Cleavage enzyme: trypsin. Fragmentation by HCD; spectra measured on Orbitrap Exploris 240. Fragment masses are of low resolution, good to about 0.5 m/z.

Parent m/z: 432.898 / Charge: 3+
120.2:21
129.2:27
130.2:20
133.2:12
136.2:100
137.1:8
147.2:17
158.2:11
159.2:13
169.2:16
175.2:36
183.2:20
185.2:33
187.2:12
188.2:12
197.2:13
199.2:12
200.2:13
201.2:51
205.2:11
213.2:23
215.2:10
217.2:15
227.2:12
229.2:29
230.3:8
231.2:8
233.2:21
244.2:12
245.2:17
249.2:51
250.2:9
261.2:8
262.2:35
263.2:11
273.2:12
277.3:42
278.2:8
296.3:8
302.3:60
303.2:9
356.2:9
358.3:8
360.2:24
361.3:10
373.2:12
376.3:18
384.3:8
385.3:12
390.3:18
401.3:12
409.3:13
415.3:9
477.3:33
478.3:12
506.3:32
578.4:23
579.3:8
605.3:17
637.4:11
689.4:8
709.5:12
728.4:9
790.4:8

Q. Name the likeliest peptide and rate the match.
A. {"YLVLTETSQSR": "99%"}

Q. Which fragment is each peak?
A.
* 175.2 = y(1)+
* 262.2 = y(2)+
* 390.3 = y(3)+
* 477.3 = y(4)+
* 578.4 = y(5)+
* 277.3 = b(2)+
* 376.3 = b(3)+
* 360.2 = b(6)++
* 158.2 = y(1)-NH3+
* 244.2 = y(2)-H2O+
* 373.2 = y(3)-NH3+
* 689.4 = y(6)-H2O+
* 790.4 = y(7)-H2O+
* 358.3 = b(3)-H2O+
* 249.2 = a(2)+
* 245.2 = y(2)-NH3+ or b(4)++
* 136.2 = Y immonium
* 478.3 = y(4)+ M+1
* 579.3 = y(5)+ M+1

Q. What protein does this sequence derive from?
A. Chitinase-like protein EN03 isoform X1 (LOC413324, A0A7M7IRR6), residues 126 to 136.

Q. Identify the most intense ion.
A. It is Y immonium at m/z 136.2: the immonium ion of tyrosine.

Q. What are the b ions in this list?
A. b2, b3 and b6.

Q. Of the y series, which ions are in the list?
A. y1, y2, y3, y4 and y5.